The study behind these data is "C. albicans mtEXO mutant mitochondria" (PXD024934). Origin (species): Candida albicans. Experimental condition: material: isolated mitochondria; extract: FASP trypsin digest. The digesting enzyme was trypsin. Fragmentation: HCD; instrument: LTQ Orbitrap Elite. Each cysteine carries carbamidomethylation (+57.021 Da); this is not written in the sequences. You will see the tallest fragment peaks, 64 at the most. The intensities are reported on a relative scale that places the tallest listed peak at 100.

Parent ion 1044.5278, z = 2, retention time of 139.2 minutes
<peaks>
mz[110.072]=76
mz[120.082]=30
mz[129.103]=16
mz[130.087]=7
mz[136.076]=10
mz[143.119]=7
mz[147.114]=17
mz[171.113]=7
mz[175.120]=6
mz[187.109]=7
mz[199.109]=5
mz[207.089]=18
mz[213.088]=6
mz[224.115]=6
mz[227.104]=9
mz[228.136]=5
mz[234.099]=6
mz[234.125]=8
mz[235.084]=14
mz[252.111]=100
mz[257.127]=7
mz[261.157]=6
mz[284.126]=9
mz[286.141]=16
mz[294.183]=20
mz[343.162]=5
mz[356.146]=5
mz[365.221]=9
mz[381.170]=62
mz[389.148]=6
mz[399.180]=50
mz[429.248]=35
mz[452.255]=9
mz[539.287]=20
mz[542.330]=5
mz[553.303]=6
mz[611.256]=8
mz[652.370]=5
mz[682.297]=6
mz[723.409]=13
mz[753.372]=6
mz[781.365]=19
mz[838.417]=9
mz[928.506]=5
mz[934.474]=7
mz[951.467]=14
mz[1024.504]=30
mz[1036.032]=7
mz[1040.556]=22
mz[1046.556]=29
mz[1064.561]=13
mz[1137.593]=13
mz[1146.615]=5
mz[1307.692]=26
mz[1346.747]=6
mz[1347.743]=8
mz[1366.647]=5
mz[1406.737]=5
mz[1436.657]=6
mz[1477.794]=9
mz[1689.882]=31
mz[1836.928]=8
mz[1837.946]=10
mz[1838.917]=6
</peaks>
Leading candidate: HNFPDAVGLIGEDALSSAFK
How sure: 99%
Formula: C94H142N24O30 | Theoretical neutral mass: 2087.0324 Da | Precursor mass error: +4.2 ppm | Share of listed intensity explained: 77% | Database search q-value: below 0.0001 | From protein: Kynurenine 3-monooxygenase (BNA4, Q5A7M3) | Location: 266-285 | Species: Candida albicans | Neutral mass: 2087.041 Da | Residues whose order the peaks leave open: H1-N2, P4-D5, G8-L9, G11-D13
What each peak is: 147.114 is y1, 294.183 is y2, 365.221 is y3, 452.255 is y4, 539.287 is y5, 652.370 is y6, 723.409 is y7, 1024.504 is y10, 1137.593 is y11, 1307.692 is y13, 1477.794 is y15, 1689.882 is y17, 1836.928 is y18, 252.111 is b2, 399.180 is b3, 611.256 is b5, 682.297 is b6, 781.365 is b7, 951.467 is b9, 1064.561 is b10, 129.103 is y1-H2O, 130.087 is y1-NH3, 234.099 is b2-H2O, 235.084 is b2-NH3, 381.170 is b3-H2O, 1046.556 is b10-H2O, 224.115 is a2, 753.372 is a7, 143.119 is AV-CO internal, 171.113 is AV internal, 213.088 is PD internal, 228.136 is AVG internal, 284.126 is PDA internal, 286.141 is DAV internal, 343.162 is DAVG internal, 553.303 is PDAVGL internal, 110.072 is Imm-H, 120.082 is Imm-F, 1837.946 is y18 isotope